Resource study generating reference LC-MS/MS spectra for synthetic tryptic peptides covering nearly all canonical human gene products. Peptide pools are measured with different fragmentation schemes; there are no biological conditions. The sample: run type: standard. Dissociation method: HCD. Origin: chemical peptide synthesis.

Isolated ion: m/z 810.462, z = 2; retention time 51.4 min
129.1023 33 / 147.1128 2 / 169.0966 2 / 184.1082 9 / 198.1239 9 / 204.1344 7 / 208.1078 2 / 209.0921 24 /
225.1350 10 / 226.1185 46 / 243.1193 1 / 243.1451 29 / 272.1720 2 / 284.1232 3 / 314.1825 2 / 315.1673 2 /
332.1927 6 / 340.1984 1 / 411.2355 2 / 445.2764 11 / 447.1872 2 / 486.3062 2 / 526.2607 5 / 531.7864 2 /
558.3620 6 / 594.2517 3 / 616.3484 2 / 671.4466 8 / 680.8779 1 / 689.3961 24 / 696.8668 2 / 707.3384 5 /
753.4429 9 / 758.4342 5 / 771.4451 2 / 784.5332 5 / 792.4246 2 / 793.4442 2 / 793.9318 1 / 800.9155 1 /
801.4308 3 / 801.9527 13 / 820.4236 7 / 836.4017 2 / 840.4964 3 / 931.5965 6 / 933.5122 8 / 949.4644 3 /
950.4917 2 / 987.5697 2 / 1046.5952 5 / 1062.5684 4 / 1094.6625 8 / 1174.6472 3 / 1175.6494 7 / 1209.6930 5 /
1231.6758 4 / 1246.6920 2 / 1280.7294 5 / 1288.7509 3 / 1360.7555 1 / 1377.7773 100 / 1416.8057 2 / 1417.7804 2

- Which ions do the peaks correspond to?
  129.1023: y1-H2O; 147.1128: y1; 169.0966: internal PA; 204.1344: y2; 225.1350: b2-H2O; 226.1185: b2-NH3; 243.1451: b2; 284.1232: internal PAD; 314.1825: y3-H2O; 315.1673: y3-NH3; 332.1927: y3; 340.1984: b3; 411.2355: b4; 445.2764: y4; 447.1872: internal PADY; 526.2607: b5; 531.7864: b9^2+; 558.3620: y5; 671.4466: y6; 680.8779: y12-NH3^2+; 689.3961: y12^2+; 707.3384: internal PADYFI; 753.4429: y13^2+; 784.5332: y7; 801.9527: parent-NH3^2+; 836.4017: b7; 931.5965: y8; 1062.5684: b9; 1094.6625: y9; 1175.6494: b10; 1209.6930: y10; 1280.7294: y11; 1360.7555: y12-NH3; 1377.7773: y12; 1416.8057: b12

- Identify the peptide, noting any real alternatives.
  NKPADYFILILQGK - 0.99

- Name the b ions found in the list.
  b2, b3, b4, b5, b7, b9, b10 and b12.